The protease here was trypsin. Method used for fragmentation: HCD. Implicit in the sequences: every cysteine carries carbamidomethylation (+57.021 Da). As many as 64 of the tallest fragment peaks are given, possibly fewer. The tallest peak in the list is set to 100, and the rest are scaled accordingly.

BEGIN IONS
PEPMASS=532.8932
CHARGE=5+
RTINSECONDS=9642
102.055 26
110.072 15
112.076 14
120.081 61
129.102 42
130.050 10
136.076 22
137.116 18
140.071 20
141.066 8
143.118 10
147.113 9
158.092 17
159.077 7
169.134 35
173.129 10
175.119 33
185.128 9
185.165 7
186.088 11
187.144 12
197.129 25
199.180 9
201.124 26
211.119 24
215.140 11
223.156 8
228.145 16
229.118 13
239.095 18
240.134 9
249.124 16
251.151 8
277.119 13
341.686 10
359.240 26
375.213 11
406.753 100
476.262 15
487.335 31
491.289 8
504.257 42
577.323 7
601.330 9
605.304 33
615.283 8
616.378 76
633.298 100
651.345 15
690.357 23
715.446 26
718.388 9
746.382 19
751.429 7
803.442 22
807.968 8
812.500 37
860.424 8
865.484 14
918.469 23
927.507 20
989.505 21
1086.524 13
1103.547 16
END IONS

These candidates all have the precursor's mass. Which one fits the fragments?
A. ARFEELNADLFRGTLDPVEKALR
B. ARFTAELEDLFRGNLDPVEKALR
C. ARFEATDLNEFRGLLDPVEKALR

A, peptide ARFEELNADLFRGTLDPVEKALR.

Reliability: 99%
Identified fragments: {"imm E": 102.055, "imm F": 120.081, "internal-GT-H2O": 141.066, "y1-NH3+": 158.092, "internal-GT": 159.077, "internal-PV-CO": 169.134, "y1+": 175.119, "internal-AL": 185.128, "internal-NA": 186.088, "internal-TL-CO": 187.144, "internal-PV": 197.129, "internal-DL-CO": 201.124, "b2-NH3+": 211.119, "internal-TL": 215.140, "b2+": 228.145, "internal-DL": 229.118, "internal-FE-CO": 249.124, "internal-FE": 277.119, "y3+": 359.240, "b3+": 375.213, "y7++": 406.753, "a4+": 476.262, "y4+": 487.335, "b4+": 504.257, "y15+++": 577.323, "a5+": 605.304, "b5-H2O+": 615.283, "y5+": 616.378, "b5+": 633.298, "y6+": 715.446, "a6+": 718.388, "b6+": 746.382, "y13++": 751.429, "y14++": 807.968, "y7+": 812.500, "b7+": 860.424, "y15++": 865.484}